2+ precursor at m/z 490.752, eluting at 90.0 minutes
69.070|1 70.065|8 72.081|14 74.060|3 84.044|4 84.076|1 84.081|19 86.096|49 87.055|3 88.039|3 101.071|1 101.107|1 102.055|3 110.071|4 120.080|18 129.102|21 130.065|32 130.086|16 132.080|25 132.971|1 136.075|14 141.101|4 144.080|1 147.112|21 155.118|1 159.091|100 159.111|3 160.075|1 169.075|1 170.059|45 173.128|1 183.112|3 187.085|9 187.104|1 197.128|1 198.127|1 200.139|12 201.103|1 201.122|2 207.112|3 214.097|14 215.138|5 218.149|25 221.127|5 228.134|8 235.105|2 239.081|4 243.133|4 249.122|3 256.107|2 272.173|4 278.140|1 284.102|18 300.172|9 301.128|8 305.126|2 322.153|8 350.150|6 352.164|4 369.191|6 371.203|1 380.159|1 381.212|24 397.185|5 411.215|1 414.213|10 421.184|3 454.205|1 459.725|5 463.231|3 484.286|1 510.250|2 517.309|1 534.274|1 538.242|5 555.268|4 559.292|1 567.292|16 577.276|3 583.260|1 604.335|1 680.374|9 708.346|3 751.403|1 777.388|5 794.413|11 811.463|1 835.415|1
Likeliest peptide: WNIWYAK
Est. probability: 0.99
Lower-ranked matches: none in contention
Molecular formula: C50H65N11O10
Calculated monoisotopic mass: 979.4916 Da
Explained intensity: 61%
Bonds covered: 6 of 6
Measured neutral mass: 979.489 Da
Order not fixed by the main ion series: none
Peaks accounted for: 147.112 = y1; 218.149 = y2; 381.212 = y3; 567.292 = y4; 680.374 = y5; 794.413 = y6; 301.128 = b2; 414.213 = b3; 129.102 = y1-H2O; 130.086 = y1-NH3; 200.139 = y2-H2O; 201.122 = y2-NH3; 777.388 = y6-NH3; 284.102 = b2-NH3; 397.185 = b3-NH3; 583.260 = b4-NH3; 207.112 = int(YA-CO); 228.134 = int(NI); 235.105 = int(YA); 272.173 = int(IW-CO); 300.172 = int(IW); 322.153 = int(WY-CO); 350.150 = int(WY); 421.184 = int(WYA); 463.231 = int(IWY); 577.276 = int(NIWY); 84.081 = imm(K-NH3); 86.096 = imm(L/I); 87.055 = imm(N); 101.107 = imm(K); 136.075 = imm(Y); 159.091 = imm(W)

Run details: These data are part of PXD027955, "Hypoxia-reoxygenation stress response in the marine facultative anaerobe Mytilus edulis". Species sampled: Mytilus edulis. The study tests how isolated mitochondria of the blue mussel respond to acute hypoxia-reoxygenation stress (10 min anoxia then 15 min reoxygenation) compared with normoxic controls. Enriched mitochondrial phosphoproteins were analysed by label-free LC-MS/MS in five biological replicates per condition. Recorded for this sample: material: digestive gland mitochondria; extract: phosphoprotein enrichment; treatment: normoxic control. Proteins were digested with trypsin. The data come from Q Exactive.